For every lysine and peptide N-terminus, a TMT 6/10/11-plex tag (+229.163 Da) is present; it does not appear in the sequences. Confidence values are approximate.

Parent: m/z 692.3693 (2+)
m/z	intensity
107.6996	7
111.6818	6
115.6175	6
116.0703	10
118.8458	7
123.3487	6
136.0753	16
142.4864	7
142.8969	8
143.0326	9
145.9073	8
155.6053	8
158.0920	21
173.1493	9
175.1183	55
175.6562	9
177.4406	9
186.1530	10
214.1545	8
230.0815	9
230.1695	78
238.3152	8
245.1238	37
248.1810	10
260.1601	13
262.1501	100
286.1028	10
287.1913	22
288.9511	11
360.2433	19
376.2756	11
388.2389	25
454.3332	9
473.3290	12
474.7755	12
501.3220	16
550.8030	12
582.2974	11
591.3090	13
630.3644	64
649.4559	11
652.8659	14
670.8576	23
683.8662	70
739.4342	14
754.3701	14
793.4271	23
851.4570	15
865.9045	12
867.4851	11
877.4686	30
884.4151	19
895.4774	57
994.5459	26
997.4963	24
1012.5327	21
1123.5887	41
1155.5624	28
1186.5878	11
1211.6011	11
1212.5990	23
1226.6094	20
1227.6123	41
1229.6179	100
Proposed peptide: GTIEYTVESR
Certainty: 0.99
Next best: none
Chemical formula: C57[13C]4H99N14[15N]O21; Bonds covered: 7 of 9; Precursor neutral mass: 1382.724 Da; Stretches of unproven order: T6-E8
Peak annotations: Y immonium = 136.08, y1-NH3 = 158.09, y1 = 175.12, tag ion = 230.17, y2-NH3 = 245.12, y2 = 262.15, b1 = 287.19, a2 = 360.24, b2 = 388.24, a3 = 473.33, b3 = 501.32, y5 = 591.31, b4 = 630.36, y6 = 754.37, b5 = 793.43

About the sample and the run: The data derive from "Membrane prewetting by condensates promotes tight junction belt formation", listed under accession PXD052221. The sample analysed here came from Canis lupus familiaris. The sample: strain: MDCK-II. Enzyme used for proteolysis: trypsin. Source instrument: Orbitrap Fusion Lumos.